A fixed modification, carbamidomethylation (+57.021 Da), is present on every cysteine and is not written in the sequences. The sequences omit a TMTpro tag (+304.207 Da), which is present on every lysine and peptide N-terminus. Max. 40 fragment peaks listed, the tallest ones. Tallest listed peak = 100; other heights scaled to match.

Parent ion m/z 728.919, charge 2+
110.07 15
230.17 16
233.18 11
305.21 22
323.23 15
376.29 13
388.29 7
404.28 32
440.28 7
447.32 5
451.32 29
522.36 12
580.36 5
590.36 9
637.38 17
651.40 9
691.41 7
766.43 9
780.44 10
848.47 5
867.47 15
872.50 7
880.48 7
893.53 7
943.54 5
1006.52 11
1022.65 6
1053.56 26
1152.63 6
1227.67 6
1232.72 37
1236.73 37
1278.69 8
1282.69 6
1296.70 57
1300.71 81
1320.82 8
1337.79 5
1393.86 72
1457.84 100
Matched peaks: 451.32 y1 +K, 580.36 y2 +E, 637.38 y3 +G, 766.43 y4 +E, 867.47 y5 +T, 1053.56 y6 +W, 404.28 b1 +V, 590.36 b2 +W, 691.41 b3 +T, 1006.52 b6 +EGE, 376.29 a1, 305.21 intact tag
Interpretation: VWTEGEK (0.99)
Modified residues: only the fixed ones
Elemental formula: C54[13C]14H107N11[15N]4O19
Calculated monoisotopic mass: 1455.8219 Da
Share of listed intensity explained: 26%
Bonds covered: 6 of 6
Protein: Teneurin transmembrane protein 1 (Tenm1, A0ABK0LR19)
Protein's organism: Rattus norvegicus
Measured neutral mass: 1455.823 Da
Stretches of unproven order: none

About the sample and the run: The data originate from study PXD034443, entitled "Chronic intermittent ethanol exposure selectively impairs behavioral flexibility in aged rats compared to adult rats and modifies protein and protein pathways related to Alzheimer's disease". The origin of the sample is Rattus norvegicus. Sample details: material: hippocampus; time: aged (70 weeks old at start); tmt mix: ethanol gavage and water gavage rats; fraction: 3. Enzymatic digestion was performed using trypsin. The data come from Q Exactive HF.